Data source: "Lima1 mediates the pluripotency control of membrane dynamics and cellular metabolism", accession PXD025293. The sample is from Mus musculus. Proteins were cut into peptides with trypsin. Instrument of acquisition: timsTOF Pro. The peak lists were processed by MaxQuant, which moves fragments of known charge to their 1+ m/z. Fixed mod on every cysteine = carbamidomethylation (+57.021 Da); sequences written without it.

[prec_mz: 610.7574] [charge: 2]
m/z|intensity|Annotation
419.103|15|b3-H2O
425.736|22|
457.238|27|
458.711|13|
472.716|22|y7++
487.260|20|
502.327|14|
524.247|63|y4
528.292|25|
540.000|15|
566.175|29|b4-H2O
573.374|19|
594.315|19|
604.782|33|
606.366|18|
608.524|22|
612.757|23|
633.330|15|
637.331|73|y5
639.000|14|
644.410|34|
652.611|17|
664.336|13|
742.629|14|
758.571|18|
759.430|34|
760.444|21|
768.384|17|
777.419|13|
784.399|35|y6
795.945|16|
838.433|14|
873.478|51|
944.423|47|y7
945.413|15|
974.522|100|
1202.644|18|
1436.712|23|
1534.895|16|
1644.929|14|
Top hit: EM[+15.9949]CFLFSDR
ID confidence: 99%
PTMs: oxidation on M2; Molecular formula: C52H77N13O17S2; Calculated monoisotopic mass: 1219.5002 Da; Error: +0.1 ppm; Organism: Mus musculus; Residues the ladder does not order: E1-M2, F6-R9